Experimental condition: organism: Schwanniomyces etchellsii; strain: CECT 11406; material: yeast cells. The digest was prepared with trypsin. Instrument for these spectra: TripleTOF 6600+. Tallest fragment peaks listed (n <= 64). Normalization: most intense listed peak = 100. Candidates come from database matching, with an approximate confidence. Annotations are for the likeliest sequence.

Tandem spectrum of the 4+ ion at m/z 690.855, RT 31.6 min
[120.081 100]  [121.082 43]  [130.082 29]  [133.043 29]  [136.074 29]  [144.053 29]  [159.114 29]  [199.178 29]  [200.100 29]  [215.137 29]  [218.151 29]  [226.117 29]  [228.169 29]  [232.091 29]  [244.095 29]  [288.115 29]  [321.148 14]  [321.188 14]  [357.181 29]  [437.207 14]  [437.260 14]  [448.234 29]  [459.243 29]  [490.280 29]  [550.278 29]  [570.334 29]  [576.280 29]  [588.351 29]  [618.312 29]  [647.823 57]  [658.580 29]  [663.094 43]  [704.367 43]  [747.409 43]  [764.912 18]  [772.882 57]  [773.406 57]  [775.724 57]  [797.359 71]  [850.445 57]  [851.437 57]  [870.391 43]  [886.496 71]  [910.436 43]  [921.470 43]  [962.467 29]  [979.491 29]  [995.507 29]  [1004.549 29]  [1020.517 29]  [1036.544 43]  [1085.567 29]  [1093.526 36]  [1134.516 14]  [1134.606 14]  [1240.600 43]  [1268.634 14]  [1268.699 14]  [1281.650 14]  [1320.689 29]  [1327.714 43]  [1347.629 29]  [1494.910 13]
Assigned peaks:
y2 218.151
y5 588.351
y7 850.445
y8 921.470
y10 1093.526
y11 1240.600
b10 1134.606
b12^2 704.367
y5-H2O 570.334
b3-H2O 321.188
b18-H2O^2 1020.517
GDA internal 244.095
imm. F 120.081
imm. C(cam) 133.043
Proposed sequence: LPQVPRPNMTIC(cam)IFGDAFDVDRAK
Probability: 90%
Also possible: none in contention
Mods: carbamidomethylation on C12
Chemical formula: C122H194N34O35S2
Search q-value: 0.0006
Residues the ladder does not order: L1-T10, I11-C12, G15-D16, F18-D19, V20-R22, A23-K24